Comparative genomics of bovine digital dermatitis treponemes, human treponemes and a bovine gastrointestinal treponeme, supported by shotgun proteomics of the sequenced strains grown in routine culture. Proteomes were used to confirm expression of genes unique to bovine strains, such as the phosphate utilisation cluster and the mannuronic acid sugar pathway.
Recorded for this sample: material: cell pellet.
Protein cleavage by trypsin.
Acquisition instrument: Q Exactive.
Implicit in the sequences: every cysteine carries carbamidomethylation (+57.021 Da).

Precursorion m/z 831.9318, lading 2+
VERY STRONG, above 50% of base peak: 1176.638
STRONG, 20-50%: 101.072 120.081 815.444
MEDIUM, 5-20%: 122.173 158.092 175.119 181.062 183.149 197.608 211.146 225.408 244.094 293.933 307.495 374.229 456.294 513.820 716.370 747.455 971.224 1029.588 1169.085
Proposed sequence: GSQDVFTIVMEALPR
Certainty: probable
Mods: none
Calculated monoisotopic mass: 1661.8447 Da
Intensity explained: 70%
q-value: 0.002
Protein: ABC transporter permease (FUT82_05590, A0A0B7H2G6)
Position in protein: 107-121
Measured neutral mass: 1661.849 Da
Fragment ions: imm. Q 101.07; imm. F 120.08; y1-NH3 158.09; y1 175.12; internal LP-CO 183.15; internal LP 211.15; internal QD 244.09; y4 456.29; y6 716.37; y7 815.44; y9 1029.59; y10 1176.64